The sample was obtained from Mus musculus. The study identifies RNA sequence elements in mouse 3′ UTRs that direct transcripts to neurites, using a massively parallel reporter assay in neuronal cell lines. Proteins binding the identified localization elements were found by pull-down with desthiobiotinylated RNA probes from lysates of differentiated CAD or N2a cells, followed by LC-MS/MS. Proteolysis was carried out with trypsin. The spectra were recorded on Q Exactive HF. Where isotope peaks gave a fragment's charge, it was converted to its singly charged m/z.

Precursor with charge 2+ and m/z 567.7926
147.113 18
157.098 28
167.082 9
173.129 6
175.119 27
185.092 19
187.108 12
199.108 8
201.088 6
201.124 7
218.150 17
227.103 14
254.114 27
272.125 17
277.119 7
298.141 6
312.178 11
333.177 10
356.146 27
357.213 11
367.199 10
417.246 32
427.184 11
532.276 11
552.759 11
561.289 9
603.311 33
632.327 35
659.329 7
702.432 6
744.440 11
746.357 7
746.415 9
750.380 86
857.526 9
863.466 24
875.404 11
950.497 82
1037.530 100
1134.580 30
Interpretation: PSSLFADLER
Match confidence: almost certain
PTMs: none
Chemical formula: C50H79N13O17
Calculated monoisotopic mass: 1133.5717 Da
Mass error: -0.9 ppm
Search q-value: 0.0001
Taxon: Mus musculus
Neutral mass: 1133.571 Da
Peak assignments: 157.098: a2; 167.082: b2-18; 173.129: SL-28 internal; 175.119: y1; 185.092: b2; 201.124: SL internal; 254.114: b3-18; 272.125: b3; 367.199: b4-18; 417.246: y3; 532.276: b5; 603.311: b6; 750.380: y6; 863.466: y7; 950.497: y8; 1037.530: y9; 1134.580: p